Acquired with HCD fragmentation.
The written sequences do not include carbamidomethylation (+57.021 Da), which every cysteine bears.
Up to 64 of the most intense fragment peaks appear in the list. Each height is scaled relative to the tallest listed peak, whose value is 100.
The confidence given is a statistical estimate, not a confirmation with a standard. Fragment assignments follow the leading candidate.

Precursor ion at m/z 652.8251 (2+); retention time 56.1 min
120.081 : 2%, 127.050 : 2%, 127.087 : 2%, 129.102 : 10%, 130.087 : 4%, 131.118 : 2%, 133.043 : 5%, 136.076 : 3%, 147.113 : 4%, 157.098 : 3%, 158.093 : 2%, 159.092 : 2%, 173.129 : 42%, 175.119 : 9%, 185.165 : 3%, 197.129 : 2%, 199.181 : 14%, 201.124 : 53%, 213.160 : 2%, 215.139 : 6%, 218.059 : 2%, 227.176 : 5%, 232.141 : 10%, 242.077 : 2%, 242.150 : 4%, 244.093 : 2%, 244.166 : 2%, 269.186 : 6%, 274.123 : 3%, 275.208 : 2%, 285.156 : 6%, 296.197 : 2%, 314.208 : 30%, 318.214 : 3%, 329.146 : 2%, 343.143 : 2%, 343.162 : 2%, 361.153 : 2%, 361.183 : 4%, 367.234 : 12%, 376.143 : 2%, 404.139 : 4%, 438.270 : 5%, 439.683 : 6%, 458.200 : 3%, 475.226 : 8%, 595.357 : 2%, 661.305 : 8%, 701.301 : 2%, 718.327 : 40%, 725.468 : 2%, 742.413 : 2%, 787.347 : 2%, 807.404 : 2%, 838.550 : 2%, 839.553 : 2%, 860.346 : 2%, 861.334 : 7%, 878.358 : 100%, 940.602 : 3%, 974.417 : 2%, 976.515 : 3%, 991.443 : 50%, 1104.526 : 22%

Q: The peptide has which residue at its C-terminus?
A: R (arginine).

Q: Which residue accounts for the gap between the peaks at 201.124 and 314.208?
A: Gap 113.084: leucine or isoleucine (L/I), residue mass 113.084.

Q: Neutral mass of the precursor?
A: Applying (m/z − 1.00728) × 2 yields 1303.636 Da.

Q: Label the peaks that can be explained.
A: [(175.12, "y1"), (232.14, "y2"), (361.18, "y3"), (475.23, "y4"), (661.31, "y5"), (718.33, "y6"), (878.36, "y7"), (439.68, "y7^2"), (991.44, "y8"), (1104.53, "y9"), (201.12, "b2"), (314.21, "b3"), (158.09, "y1-NH3"), (458.20, "y4-NH3"), (701.30, "y6-NH3"), (860.35, "y7-H2O"), (861.33, "y7-NH3"), (974.42, "y8-NH3"), (296.20, "b3-H2O"), (173.13, "a2"), (199.18, "internal-LL-CO"), (218.06, "internal-CG"), (227.18, "internal-LL"), (244.09, "internal-NE"), (274.12, "internal-IC"), (404.14, "internal-CGW"), (133.04, "Imm-C(cam)"), (159.09, "Imm-W")]

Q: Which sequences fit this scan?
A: SLLICGWNEGR
Match confidence: 99%

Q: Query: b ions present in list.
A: b2 and b3.

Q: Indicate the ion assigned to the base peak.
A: Identity of m/z 878.358: y7 - the last 7 residues (CGWNEGR), charge 1+.

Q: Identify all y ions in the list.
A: y1, y2, y3, y4, y5, y6, y7, y8 and y9.